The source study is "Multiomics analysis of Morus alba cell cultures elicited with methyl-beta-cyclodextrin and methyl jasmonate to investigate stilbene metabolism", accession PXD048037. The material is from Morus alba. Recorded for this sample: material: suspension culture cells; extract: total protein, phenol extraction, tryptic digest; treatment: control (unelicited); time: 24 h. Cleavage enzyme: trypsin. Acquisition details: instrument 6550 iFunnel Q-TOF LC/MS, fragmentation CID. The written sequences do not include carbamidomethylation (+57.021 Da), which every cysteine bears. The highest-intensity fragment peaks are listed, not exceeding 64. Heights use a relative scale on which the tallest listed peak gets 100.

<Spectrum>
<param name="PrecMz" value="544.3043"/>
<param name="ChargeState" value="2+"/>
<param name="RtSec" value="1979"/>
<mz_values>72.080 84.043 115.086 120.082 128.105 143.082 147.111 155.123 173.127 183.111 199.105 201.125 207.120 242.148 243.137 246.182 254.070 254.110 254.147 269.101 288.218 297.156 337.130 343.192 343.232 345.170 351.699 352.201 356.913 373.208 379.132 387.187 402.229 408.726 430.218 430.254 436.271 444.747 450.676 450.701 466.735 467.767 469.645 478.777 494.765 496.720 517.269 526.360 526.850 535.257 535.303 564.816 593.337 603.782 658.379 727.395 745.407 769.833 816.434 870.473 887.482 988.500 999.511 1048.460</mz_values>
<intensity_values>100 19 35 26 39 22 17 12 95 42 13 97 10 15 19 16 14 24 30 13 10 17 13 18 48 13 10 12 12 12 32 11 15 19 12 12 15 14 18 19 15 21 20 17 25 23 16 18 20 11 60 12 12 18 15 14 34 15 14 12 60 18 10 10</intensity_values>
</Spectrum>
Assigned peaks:
72.080: imm V
115.086: int. AA-CO
143.082: int. AA
147.111: y1
173.127: a2
183.111: b2-H2O
201.125: b2
246.182: y2
254.147: b3-H2O
343.192: b4
343.232: y3
373.208: y7(2+)
387.187: int. ASDL
408.726: y8(2+)
494.765: y10(2+)
535.303: precursor-H2O(2+)
658.379: y6
727.395: y7-H2O
745.407: y7
816.434: y8
870.473: y9-NH3
887.482: y9
Likeliest peptide: VTAASDLSPVK [99%]
Elemental formula: C47H82N12O17
Calculated mass: 1086.5921 Da
Precursor mass error: +1.8 ppm
Matched intensity: 54%
Bond coverage: 8 of 10
Stretches of unproven order: D6-S8